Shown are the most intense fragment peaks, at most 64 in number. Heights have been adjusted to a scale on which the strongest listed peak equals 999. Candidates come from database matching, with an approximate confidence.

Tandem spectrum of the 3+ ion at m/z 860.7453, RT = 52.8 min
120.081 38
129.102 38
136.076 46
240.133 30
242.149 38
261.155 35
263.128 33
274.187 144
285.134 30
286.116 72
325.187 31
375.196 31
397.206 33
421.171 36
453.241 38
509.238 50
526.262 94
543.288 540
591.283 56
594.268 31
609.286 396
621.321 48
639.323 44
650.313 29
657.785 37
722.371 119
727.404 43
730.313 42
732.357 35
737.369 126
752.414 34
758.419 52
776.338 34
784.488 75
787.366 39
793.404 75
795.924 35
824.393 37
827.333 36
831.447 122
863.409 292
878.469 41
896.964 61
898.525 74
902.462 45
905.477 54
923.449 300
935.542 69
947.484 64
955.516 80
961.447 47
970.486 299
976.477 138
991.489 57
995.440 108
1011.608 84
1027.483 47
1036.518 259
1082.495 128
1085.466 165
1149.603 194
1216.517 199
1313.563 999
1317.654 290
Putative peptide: FHPLNQWLLFDSC[Carbamidomethyl]EALPDYSK
Certainty: 99%
Mods: carbamidomethylation on C13; Molecular formula: C120H170N28O34S; Matched intensity: 22%; Bonds covered: 8 of 20; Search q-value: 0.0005; Precursor neutral mass: 2579.214 Da
Explained peaks: 120.081 [imm(F)], 129.102 [y1-H2O], 136.076 [imm(Y)], 285.134 [b2], 325.187 [internal PLN], 397.206 [y3], 453.241 [internal PLNQ], 609.286 [y5], 639.323 [internal PLNQW], 722.371 [y6], 737.369 [b6], 793.404 [y7], 923.449 [b7], 1149.603 [b9]

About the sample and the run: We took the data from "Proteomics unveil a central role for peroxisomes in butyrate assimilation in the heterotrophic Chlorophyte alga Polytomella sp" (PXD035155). Sample species: Polytomella sp. SAG 198.80. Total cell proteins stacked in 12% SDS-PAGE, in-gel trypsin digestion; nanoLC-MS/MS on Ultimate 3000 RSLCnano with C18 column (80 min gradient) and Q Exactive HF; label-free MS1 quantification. Recorded for this sample: strain: SAG 198.80; material: cells; medium: HBP medium with butyrate (1 gC/L); time: exponential growth phase. For digestion, trypsin was used. Instrument for these spectra: Q Exactive HF.